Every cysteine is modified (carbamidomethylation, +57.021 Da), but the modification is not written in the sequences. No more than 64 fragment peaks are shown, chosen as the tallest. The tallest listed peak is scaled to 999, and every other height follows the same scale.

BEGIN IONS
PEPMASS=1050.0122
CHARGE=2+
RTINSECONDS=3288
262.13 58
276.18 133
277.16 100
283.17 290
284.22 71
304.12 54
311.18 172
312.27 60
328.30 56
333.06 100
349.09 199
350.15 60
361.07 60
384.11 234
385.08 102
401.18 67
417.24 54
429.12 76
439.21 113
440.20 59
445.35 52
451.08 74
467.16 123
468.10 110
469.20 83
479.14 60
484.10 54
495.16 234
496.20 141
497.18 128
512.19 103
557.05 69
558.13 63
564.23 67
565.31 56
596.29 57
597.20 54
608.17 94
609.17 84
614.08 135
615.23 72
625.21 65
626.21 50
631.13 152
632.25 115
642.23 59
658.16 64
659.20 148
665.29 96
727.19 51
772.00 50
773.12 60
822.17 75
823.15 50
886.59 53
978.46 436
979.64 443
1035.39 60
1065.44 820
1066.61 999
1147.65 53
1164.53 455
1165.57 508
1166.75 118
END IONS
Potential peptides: {"YFQGYYLVSPSETFLER": "99%"}
Mods: none
Calculated mass: 2098.0048 Da
Error: +2.4 ppm
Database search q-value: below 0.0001
From protein: Uncharacterized EAL-domain containing protein YkuI (ykuI, O35014)
Location: 227-243
Order taken from the database: Y1-F2, Y6-L7, P10-E12, E16-R17
Peak identities:
283.17,a2
304.12,y2
311.18,b2
417.24,y3
439.21,b3
479.14,b4-NH3
496.20,b4
564.23,y4
642.23,b5-NH3
659.20,b5
665.29,y5
978.46,y8
1065.44,y9
1164.53,y10

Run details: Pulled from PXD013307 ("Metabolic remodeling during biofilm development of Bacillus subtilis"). Sample from Bacillus subtilis subsp. subtilis NCIB 3610 = ATCC 6051 = DSM 10. Sample details: strain: NCIB 3610; material: pellicle biofilm cells; time: 32 h. Peptides were produced with trypsin as the protease. Acquired with HCD fragmentation. MS2 resolution: low (0.5 m/z tolerance).